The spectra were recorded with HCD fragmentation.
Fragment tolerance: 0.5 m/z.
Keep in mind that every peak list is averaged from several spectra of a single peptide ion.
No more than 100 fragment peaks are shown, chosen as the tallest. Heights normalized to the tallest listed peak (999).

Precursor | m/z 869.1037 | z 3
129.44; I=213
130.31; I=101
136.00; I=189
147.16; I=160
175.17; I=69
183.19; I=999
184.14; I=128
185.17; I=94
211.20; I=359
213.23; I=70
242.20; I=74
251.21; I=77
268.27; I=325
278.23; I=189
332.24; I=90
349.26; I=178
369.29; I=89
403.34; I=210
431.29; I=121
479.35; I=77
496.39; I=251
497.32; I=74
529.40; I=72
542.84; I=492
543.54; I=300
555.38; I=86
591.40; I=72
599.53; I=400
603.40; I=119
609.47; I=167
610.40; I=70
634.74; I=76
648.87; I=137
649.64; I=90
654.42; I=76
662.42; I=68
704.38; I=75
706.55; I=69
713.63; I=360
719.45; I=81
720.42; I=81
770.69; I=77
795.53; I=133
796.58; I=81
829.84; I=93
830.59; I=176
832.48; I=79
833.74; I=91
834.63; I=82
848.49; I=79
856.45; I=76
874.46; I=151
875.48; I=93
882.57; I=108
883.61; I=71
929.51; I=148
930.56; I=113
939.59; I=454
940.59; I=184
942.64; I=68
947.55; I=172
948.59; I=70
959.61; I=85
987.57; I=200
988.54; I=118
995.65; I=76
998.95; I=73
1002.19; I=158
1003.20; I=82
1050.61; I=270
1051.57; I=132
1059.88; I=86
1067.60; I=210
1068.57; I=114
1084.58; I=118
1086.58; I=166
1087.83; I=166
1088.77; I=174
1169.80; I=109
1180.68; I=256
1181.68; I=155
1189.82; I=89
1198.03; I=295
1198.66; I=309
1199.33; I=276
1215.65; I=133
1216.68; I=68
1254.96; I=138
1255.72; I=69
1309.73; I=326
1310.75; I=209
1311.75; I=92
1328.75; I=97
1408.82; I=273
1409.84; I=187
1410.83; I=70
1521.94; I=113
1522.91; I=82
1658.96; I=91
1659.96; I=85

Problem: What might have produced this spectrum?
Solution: PLGYGDTGSVHLVELQGSGELFAMK
P(correct): 99%
Close rivals: n/a

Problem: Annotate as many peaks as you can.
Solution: 147.16 y1; 278.23 y2; 349.26 y3; 175.17 y3 2+; 496.39 y4; 609.47 y5; 795.53 y7; 882.57 y8; 939.59 y9; 1067.60 y10; 1180.68 y11; 1309.73 y12; 1408.82 y13; 1521.94 y14; 1658.96 y15; 634.74 y18 3+; 1002.19 y19 2+; 1059.88 y20 2+; 1169.80 y22 2+; 1198.03 y23 2+; 1254.96 y24 2+; 211.20 b2; 268.27 b3; 431.29 b4; 603.40 b6; 704.38 b7; 848.49 b9; 947.55 b10; 1084.58 b11; 542.84 b11 2+; 599.53 b12 2+; 648.87 b13 2+; 713.63 b14 2+; 998.95 b20 2+; 332.24 y3-NH3; 479.35 y4-NH3; 942.64 y18-H2O 2+; 251.21 b3-NH3; 929.51 b10-H2O; 183.19 a2; 403.34 a4; 1050.61 y10-NH3 or y20-H2O 2+; 497.32 y4 isotope; 610.40 y5 isotope; 796.58 y7 isotope; 883.61 y8 isotope; 930.56 b10-H2O isotope; 940.59 y9 isotope; 948.59 b10 isotope; 1068.57 y10 isotope; 1181.68 y11 isotope; 1310.75 y12 isotope; 1409.84 y13 isotope; 1522.91 y14 isotope; 1659.96 y15 isotope

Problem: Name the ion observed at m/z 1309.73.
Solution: The signal at m/z 1309.73 is annotated y12: the last 12 residues (ELQGSGELFAMK), charge 1+.